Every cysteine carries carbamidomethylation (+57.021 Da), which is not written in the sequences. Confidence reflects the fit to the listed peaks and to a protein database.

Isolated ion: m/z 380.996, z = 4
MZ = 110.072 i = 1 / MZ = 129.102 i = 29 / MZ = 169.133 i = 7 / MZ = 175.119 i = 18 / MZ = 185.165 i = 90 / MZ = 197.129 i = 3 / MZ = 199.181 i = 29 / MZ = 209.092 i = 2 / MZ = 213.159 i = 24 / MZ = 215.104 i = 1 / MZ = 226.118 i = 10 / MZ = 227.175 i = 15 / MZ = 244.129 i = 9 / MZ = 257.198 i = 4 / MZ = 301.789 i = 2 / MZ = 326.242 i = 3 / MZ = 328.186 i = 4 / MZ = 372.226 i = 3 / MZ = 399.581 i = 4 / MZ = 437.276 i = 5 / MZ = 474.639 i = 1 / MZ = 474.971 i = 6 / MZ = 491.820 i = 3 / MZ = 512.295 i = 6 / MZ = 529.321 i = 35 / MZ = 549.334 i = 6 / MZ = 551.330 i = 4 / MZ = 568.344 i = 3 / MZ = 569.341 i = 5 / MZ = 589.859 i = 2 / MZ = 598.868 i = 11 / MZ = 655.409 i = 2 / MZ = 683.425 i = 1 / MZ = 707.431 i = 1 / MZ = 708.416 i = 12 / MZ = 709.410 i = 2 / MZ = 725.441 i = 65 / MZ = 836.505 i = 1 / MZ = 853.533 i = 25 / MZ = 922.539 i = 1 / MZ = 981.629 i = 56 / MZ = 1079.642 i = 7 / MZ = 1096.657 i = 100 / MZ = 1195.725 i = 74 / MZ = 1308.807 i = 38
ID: VLLVDKKPVPTRR, high
PTMs: none
Chemical formula: C69H125N21O17
Theoretical neutral mass: 1519.9562 Da
Share of listed intensity explained: 86%
Backbone bonds with an ion: 9 of 12
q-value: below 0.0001
Protein match: Phenol 2-monooxygenase (SMACR_03046, A0A8S8ZU06)
Observed mass: 1519.955 Da
Peak identities: int(PV-CO) = 169.133; y1 = 175.119; a2 = 185.165; int(PV) = 197.129; int(LL-CO) = 199.181; b2 = 213.159; int(VD) = 215.104; int(LL) = 227.175; int(DK) = 244.129; int(KK) = 257.198; b3 = 326.242; int(LVD) = 328.186; int(DKK) = 372.226; y12^3 = 474.639; y4-NH3 = 512.295; y4 = 529.321; int(PVPTR) = 551.330; y10-NH3^2 = 589.859; y6-H2O = 707.431; y6-NH3 = 708.416; y6 = 725.441; y7-NH3 = 836.505; y7 = 853.533; y8 = 981.629; y9 = 1096.657; y10 = 1195.725; y11 = 1308.807

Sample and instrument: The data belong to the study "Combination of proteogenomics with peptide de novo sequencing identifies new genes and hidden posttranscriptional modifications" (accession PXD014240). Organism: Sordaria macrospora. Recorded for this sample: strain: R19027 (wild type); genotype: wild type; genome: PRJNA391581; material: mycelium; time: 7 days; medium: BMM liquid medium; method: trypsin digestion, pH 8. Enzyme used for proteolysis: trypsin.